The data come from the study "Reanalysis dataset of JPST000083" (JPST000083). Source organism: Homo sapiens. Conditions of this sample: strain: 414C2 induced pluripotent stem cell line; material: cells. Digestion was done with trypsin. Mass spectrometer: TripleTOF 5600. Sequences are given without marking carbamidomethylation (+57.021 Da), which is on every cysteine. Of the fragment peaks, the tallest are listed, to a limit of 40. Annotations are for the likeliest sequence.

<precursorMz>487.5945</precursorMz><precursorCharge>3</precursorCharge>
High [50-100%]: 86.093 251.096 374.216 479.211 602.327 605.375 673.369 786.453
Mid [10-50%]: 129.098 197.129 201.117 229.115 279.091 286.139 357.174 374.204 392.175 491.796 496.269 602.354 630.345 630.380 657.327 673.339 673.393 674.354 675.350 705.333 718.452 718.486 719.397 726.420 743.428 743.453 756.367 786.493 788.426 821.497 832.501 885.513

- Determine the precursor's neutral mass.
  Multiplying (m/z − 1.00728) by 3 gives a neutral mass of 1459.762 Da.

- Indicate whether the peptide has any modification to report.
  No, nothing to report.

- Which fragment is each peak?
  374.216: y3, 392.175: b3, 479.211: b4, 491.796: y9++, 602.327: y5, 657.327: b6-H2O, 673.369: y6, 786.453: y7, 788.426: b7, 885.513: y8

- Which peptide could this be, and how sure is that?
  * DYLSPVLADLAQR, 0.99

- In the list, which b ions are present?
  b3, b4 and b7.

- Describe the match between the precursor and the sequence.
  The computed m/z is 487.5963; the error is therefore -3.7 ppm.

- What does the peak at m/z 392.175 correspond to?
  m/z 392.175 is b3: the first 3 residues (DYL), charge 1+.